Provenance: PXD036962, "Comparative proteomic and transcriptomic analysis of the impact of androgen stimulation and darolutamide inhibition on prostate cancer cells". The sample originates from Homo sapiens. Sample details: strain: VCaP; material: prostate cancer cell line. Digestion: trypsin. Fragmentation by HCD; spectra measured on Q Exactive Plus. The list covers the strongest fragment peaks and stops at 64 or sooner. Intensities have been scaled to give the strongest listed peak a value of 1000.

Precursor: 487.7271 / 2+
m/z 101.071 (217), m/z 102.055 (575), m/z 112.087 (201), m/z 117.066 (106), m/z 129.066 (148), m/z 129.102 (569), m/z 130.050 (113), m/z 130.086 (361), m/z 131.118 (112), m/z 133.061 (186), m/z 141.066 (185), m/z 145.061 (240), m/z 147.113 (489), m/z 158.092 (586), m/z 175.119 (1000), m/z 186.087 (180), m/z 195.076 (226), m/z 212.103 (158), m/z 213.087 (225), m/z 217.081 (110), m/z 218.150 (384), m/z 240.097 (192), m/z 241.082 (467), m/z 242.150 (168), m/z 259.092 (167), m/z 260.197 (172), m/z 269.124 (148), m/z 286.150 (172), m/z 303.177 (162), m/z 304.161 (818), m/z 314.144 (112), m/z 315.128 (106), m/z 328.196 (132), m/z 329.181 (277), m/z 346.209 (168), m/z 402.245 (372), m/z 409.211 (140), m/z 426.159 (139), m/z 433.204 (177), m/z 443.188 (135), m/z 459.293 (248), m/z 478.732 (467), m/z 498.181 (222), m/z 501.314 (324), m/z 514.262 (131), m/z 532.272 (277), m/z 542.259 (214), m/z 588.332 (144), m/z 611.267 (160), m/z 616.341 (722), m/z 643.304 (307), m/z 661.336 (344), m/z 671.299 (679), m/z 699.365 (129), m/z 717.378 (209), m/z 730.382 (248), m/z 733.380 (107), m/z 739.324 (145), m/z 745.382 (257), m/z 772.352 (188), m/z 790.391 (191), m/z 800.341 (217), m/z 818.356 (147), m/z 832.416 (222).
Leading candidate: [+27.9949]-EREVEER, 60%
Assignments: 102.055 (E immonium), 112.087 (R-NH3 immonium), 130.050 (a1), 158.092 (y1-NH3), 175.119 (y1), 286.150 (a2), 304.161 (y2), 314.144 (b2), 409.211 (y6++), 426.159 (b3-NH3), 433.204 (y3), 443.188 (b3), 514.262 (y4-H2O), 532.272 (y4), 542.259 (b4), 643.304 (y5-H2O), 671.299 (b5), 772.352 (a6), 800.341 (b6)